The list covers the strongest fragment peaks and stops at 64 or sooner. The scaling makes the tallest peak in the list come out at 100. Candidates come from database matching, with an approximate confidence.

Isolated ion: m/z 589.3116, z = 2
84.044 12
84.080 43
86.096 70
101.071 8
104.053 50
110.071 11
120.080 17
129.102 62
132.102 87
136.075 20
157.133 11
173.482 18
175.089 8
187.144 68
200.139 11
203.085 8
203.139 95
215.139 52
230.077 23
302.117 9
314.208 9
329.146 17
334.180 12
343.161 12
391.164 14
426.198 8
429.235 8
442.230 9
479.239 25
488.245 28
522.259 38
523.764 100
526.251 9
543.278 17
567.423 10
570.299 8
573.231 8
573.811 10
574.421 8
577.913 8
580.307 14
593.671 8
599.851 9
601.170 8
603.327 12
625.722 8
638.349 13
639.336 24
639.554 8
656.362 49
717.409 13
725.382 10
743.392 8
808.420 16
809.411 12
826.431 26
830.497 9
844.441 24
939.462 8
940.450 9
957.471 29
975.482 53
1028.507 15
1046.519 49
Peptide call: TLVDNISTMAL (prob. 0.99)
Modifications: none | Elemental formula: C50H88N12O18S | Calculated mass: 1176.6060 Da | Error: +2.2 ppm | Intensity explained: 63% | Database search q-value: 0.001 | Protein's organism: Homo sapiens | Measured neutral mass: 1176.609 Da | Stretches of unproven order: T1-L2
Peak identities: 132.102 is y1 +L, 203.139 is y2 +A, 334.180 is y3 +M, 522.259 is y5 +ST, 215.139 is b2 +TL, 314.208 is b3 +V, 429.235 is b4 +D, 543.278 is b5 +N, 656.362 is b6 +I, 743.392 is b7 +S, 844.441 is b8 +T, 975.482 is b9 +M, 1046.519 is b10 +A, 526.251 is b5-NH3, 638.349 is b6-H2O, 639.336 is b6-NH3, 725.382 is b7-H2O, 826.431 is b8-H2O, 957.471 is b9-H2O, 1028.507 is b10-H2O, 187.144 is a2, 580.307 is precursor-H2O^2+, 175.089 is internal MA-CO, 203.085 is internal MA, 230.077 is internal DN, 329.146 is internal VDN, 343.161 is internal DNI, 391.164 is internal STMA, 442.230 is internal LVDN, 86.096 is Imm-L/I, 104.053 is Imm-M

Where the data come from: Origin (species): Homo sapiens. The sample: run type: fraction series; strain: SK-N-MC expressing HLA-A*02:01; material: cells; health: Ewing sarcoma; treatment: interferon gamma; dose: 100 IU/mL; time: 24 h; extract: HLA class I peptides (bb7.2 immunoprecipitation); fraction: 7. The peptides under study were measured in the absence of a protease digestion step. Measured on Orbitrap Fusion (HCD).